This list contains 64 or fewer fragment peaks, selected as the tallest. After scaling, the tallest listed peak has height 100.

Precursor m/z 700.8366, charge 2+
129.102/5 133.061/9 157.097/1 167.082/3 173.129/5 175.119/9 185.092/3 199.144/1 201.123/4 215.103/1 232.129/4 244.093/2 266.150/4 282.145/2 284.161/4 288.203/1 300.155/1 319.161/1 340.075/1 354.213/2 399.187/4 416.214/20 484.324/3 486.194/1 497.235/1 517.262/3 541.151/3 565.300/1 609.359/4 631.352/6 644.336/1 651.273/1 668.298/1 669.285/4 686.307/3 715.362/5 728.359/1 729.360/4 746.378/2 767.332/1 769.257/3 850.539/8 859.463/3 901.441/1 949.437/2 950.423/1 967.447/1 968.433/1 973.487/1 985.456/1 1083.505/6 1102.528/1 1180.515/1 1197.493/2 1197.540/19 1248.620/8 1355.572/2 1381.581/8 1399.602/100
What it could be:
1. TVDQAGNPTTPSVN | 0.99
Precursor mass error: +0.5 ppm | Matched intensity: 26% | Protein: Putative Surface associated S-layer protein (NCAV_0187, A0A2K5AP30) | Protein positions: 1140-1153 | Neutral mass: 1399.659 Da | Residues the ladder does not order: T1-V2, D3-N7, P8-T9
Interpreted peaks: 133.061 y1, 232.129 y2, 319.161 y3, 416.214 y4, 517.262 y5, 715.362 y7, 201.123 b2, 686.307 b7, 985.456 b10, 215.103 y2-NH3, 399.187 y4-NH3, 497.235 b5-H2O, 668.298 b7-H2O, 669.285 b7-NH3, 967.447 b10-H2O, 968.433 b10-NH3, 173.129 a2, 266.150 internal-PSV-H2O, 282.145 internal-PTT-H2O, 284.161 internal-PSV, 300.155 internal-PTT

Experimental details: Origin (species): Candidatus Nitrosocaldus cavascurensis. The study investigates the subunit composition of the archaeal ammonia monooxygenase (AMO) complex using blue-native PAGE complexome profiling of membrane protein complexes. This dataset covers the thermophilic ammonia-oxidizing archaeon Nitrosocaldus cavascurensis, grown as a bioreactor batch culture; selected gel bands from one membrane preparation were analysed by mass spectrometry. Recorded for this sample: material: cell membrane fraction; medium: freshwater medium with 1 mM ammonium chloride and 1 mM pyruvate; setting: bioreactor batch culture at 68 °C, pH 7.0; extract: n-dodecyl-beta-D-maltoside solubilized membrane proteins, blue-native PAGE gel bands. Enzyme: trypsin. For these measurements the instrument was Q Exactive HF. The peak lists were processed by MaxQuant, which moves fragments of known charge to their 1+ m/z.